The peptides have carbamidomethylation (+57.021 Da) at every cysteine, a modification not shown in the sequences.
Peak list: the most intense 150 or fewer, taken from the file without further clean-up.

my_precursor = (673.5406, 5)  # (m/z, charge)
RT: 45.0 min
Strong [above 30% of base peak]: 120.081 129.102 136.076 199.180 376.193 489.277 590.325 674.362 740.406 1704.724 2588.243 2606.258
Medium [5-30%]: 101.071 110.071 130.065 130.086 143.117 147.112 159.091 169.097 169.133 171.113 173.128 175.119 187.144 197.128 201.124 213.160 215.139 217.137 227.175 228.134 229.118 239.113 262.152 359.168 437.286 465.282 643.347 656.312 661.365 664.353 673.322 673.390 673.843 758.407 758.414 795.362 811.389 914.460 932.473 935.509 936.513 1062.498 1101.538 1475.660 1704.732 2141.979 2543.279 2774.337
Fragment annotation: y1 +R at 175.119; y2 +S at 262.152; y3 +N at 376.193; y4 +L at 489.277; y5 +T at 590.325; y6 +A at 661.365; y7 +P at 758.414; y9 +SS at 932.473; b2 +II at 227.175; b4 +TH at 465.282; b13 at 1475.660; b14++ +N at 795.362; b15 +D at 1704.732; b23 at 2606.258; b25 +PA at 2774.337; y3-NH3 at 359.168; y6-H2O at 643.347; y7-H2O at 740.406; y9-H2O at 914.460; b23-H2O at 2588.243; a2 at 199.180; a4 at 437.286; internal PA at 169.097; internal LS-CO at 173.128; internal IT-CO at 187.144; internal IT-H2O at 197.128; internal LS at 201.124; internal IT at 215.139; internal LN at 228.134; internal DI at 229.118; internal TH at 239.113; immonium H at 110.071; immonium F at 120.081
Call: IITHPNFNGNTLDNDIM[+15.9949]LIKLSSPATLNSR plus a potassium ion in place of a proton (+37.956 Da), site not determined
Confidence in the match: 0.40
Measured neutral mass: 3362.667 Da

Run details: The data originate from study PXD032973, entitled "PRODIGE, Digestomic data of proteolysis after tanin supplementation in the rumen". Taxon: Medicago x varia. Digestion protease: trypsin.